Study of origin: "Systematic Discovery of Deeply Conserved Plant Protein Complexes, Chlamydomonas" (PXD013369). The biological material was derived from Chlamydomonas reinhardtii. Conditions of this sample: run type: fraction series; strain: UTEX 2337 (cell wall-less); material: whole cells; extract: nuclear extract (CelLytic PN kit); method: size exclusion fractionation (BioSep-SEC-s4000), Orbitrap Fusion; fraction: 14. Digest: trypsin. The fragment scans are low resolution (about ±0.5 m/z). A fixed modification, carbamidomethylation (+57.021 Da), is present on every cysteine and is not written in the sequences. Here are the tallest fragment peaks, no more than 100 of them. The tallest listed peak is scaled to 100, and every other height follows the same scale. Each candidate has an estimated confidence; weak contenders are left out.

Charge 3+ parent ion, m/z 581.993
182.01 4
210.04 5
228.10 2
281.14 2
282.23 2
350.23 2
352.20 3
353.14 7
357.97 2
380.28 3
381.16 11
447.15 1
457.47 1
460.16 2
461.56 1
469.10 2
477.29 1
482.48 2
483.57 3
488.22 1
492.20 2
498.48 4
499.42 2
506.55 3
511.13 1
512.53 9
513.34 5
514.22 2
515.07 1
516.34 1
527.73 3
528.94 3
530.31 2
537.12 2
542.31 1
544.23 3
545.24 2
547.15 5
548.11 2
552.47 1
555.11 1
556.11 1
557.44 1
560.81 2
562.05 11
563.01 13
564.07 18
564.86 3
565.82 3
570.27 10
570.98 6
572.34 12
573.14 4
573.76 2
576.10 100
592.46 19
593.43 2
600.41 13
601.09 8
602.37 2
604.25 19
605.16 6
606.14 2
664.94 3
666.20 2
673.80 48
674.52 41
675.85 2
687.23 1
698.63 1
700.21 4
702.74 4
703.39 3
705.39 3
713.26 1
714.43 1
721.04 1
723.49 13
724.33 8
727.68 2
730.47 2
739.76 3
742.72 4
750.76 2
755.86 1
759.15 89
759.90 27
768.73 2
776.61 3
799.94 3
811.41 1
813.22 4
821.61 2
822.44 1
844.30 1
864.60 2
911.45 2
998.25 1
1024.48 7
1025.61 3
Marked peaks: 547.15 -> y(4)+, 604.25 -> y(5)+, 703.39 -> y(6)+, 592.46 -> y(10)++, 673.80 -> y(11)++, 723.49 -> y(12)++, 759.15 -> y(13)++, 570.98 -> b(10)++, 530.31 -> y(4)-NH3+, 210.04 -> b(2)-H2O+, 282.23 -> b(3)-NH3+, 380.28 -> b(4)-H2O+, 381.16 -> b(4)-NH3+, 544.23 -> b(5)-NH3+, 512.53 -> b(9)-H2O++, 562.05 -> b(10)-H2O++, 576.10 -> precursor-H2O+++, 548.11 -> y(4)+ M+1, 605.16 -> y(5)+ M+1
Peptide call: QVAVYRPNLVGSWVR, 99%
Formula: C80H126N24O20
Theoretical neutral mass: 1742.9580 Da
Observed mass: 1742.957 Da